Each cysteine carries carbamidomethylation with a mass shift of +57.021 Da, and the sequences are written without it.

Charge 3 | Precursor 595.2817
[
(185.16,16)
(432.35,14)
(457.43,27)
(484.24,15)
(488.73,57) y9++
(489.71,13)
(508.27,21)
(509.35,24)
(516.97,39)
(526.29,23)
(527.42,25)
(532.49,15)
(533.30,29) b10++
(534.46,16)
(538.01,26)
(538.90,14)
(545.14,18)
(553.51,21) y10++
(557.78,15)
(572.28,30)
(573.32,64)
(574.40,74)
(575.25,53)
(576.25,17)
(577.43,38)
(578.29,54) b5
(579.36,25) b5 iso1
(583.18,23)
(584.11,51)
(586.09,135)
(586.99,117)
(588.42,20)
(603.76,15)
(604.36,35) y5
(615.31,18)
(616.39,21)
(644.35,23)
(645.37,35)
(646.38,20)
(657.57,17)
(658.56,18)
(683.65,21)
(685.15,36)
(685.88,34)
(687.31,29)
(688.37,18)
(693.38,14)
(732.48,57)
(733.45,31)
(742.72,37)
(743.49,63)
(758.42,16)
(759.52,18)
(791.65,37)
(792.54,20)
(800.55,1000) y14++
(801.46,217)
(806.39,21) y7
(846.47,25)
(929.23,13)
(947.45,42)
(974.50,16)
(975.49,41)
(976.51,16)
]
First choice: AIDDYTEIGSDSVKDR
Est. probability: 99%
Competing matches: none close
Molecular formula: C74H118N20O31 | Mass error: -2.2 ppm | Intensity explained: 39% | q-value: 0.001

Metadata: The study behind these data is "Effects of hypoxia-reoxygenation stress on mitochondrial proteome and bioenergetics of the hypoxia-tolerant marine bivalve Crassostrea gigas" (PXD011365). Source species: Magallana gigas. Sample conditions: material: gill mitochondria; extract: phosphoprotein-enriched mitochondrial proteins. Proteolysis: trypsin. MS2 resolution: low (0.5 m/z tolerance).